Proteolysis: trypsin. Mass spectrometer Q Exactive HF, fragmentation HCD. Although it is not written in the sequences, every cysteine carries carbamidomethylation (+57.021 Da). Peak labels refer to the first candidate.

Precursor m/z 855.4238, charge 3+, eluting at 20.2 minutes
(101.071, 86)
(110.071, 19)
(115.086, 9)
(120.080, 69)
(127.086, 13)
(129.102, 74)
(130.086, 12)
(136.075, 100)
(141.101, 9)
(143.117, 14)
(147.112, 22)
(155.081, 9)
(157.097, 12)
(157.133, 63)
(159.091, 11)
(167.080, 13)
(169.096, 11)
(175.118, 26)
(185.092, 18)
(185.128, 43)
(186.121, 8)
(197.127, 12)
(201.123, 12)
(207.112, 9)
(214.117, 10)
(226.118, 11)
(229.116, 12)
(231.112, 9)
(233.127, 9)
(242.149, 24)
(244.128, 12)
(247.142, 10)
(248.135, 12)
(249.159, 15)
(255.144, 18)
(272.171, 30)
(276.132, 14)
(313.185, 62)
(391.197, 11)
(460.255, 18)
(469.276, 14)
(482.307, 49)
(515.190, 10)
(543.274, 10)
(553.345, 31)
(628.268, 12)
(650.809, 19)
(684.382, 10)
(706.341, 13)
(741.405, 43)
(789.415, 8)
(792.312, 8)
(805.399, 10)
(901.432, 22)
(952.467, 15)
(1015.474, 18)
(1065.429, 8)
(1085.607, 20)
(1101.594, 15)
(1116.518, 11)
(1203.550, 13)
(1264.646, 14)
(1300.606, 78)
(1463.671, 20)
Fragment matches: immonium Q = 101.071 | immonium F = 120.080 | immonium Y = 136.075 | int AP-CO = 141.101 | int PS-CO = 157.097 | a2 = 157.133 | int PS-H2O = 167.080 | int AP = 169.096 | y1 = 175.118 | int PS = 185.092 | b2 = 185.128 | int LQ = 242.149 | int DK = 244.128 | int FV = 247.142 | y2-NH3 = 255.144 | y2 = 272.171 | int QF = 276.132 | b3 = 313.185 | b4 = 460.255 | y4 = 482.307 | y5 = 553.345 | y12 2+ = 650.809 | y6 = 684.382 | y7 = 741.405 | y8 = 901.432 | y9 = 1015.474 | b10 = 1101.594 | y10 = 1116.518 | y11 = 1203.550 | b11 = 1264.646 | y12 = 1300.606 | y13 = 1463.671
Best candidate: ALQFVDADKLYPSTNCGMAPLPR (prob. 99%)
Modified residues: only the fixed ones
Formula: C113H178N30O34S2
Monoisotopic mass: 2563.2563 Da
Matched intensity: 69%
Cleavages seen: 15 of 22
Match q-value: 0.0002
Neutral mass: 2563.250 Da
Residues the ladder does not order: A1-L2, V5-L10, P20-L21